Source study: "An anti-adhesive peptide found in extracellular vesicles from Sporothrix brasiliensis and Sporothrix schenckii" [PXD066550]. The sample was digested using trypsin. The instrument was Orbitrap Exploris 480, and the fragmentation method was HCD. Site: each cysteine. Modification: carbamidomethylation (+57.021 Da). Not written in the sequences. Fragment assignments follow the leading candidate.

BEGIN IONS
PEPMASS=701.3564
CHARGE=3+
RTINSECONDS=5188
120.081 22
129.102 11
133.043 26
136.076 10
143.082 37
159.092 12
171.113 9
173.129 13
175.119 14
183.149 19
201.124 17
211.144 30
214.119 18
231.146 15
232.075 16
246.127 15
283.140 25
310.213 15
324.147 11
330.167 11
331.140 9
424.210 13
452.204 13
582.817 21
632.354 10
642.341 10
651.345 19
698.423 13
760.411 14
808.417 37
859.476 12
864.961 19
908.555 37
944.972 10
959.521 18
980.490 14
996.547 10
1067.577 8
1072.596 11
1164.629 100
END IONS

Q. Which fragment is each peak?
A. 133.043 (imm C(cam)), 143.082 (b1), 159.092 (imm W), 171.113 (int. IG), 173.129 (int. TV-CO), 175.119 (y1), 201.124 (int. TV), 214.119 (b2), 232.075 (int. AC), 324.147 (int. WH), 452.204 (int. GAWH), 582.817 (y10++), 632.354 (y5), 642.341 (y11-H2O++), 651.345 (y11++), 760.411 (y6), 808.417 (y14++), 859.476 (y7), 864.961 (y15++), 944.972 (y16++), 980.490 (y17++), 996.547 (y8), 1067.577 (y9), 1164.629 (y10)

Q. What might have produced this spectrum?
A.
- (+43.01)-VACIGAWHPAHVQWTVAR | fairly confident, 85%

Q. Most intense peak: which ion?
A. The signal at m/z 1164.629 is annotated y10: the last 10 residues (PAHVQWTVAR), charge 1+.